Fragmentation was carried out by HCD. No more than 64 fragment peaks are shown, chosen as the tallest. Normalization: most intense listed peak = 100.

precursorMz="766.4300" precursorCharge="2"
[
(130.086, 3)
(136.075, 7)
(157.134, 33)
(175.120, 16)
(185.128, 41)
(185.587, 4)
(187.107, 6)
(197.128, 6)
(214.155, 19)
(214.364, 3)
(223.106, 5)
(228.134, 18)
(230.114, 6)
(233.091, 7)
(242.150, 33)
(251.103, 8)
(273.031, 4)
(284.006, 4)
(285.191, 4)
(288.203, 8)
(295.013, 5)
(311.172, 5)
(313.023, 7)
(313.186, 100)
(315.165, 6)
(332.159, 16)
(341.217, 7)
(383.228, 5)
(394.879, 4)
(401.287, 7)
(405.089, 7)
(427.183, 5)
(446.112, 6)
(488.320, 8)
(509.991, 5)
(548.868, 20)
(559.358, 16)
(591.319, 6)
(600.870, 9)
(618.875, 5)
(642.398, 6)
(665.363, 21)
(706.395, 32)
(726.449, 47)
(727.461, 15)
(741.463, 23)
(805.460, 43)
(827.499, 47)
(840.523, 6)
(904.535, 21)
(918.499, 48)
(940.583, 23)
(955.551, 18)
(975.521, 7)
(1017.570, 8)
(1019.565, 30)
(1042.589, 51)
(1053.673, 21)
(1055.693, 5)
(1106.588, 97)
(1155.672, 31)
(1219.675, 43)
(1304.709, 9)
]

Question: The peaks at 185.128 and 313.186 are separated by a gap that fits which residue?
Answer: Here the gap is 128.058, a match for glutamine (Q) with its residue mass of 128.059.

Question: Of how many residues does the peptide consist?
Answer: 14 residues.

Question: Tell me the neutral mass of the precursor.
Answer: 1530.845 Da, found by subtracting 1.00728 from the m/z and multiplying the difference by 2.

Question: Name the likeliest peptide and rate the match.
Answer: ALQISDVVM(+15.99)ASLLR 99%

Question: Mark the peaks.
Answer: {"175.120": "y1+", "288.203": "y2+", "401.287": "y3+", "488.320": "y4+", "559.358": "y5+", "706.395": "y6+", "805.460": "y7+", "904.535": "y8+", "1019.565": "y9+", "1106.588": "y10+", "1219.675": "y11+", "185.128": "b2+", "313.186": "b3+", "642.398": "y6-CH4SO+", "741.463": "y7-CH4SO+", "1042.589": "y10-CH4SO+", "1155.672": "y11-CH4SO+", "665.363": "y12-H2O++", "157.134": "a2+", "285.191": "a3+", "214.155": "int LQ-CO", "242.150": "int LQ"}

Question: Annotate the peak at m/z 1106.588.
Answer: The signal at m/z 1106.588 corresponds to y10+, namely the last 10 residues (SDVVMASLLR), charge 1+.

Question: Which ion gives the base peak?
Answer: m/z 313.186 is b3+: the first 3 residues (ALQ), charge 1+.